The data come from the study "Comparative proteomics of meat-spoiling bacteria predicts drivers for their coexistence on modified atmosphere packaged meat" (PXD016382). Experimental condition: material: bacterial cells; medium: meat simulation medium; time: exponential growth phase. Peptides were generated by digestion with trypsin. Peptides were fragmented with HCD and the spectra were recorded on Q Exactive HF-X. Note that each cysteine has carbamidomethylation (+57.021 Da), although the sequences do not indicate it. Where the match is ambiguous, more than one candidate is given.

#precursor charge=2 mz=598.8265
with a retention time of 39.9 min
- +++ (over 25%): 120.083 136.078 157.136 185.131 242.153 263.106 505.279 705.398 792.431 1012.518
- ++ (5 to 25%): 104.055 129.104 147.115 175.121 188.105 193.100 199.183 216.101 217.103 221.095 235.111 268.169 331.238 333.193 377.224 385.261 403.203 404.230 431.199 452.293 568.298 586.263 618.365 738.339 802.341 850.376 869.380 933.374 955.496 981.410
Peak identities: 136.078 immonium Y | 157.136 a2 | 175.121 y1 | 185.131 b2 | 193.100 internal GY-CO | 221.095 internal GY | 242.153 b3 | 333.193 y3 | 404.230 y4 | 505.279 y5 | 618.365 y6 | 705.398 y7 | 792.431 y8 | 955.496 y9 | 1012.518 y10
Match: ALGYSSITAGTR (high)
Mods: none; Theoretical neutral mass: 1195.6197 Da; Mass error: +15.7 ppm; Share of listed intensity explained: 62%; Bonds covered: 9 of 11; From protein: Oxidoreductase (RAK27_09915, A0AAW9K2N1); Protein positions: 173-184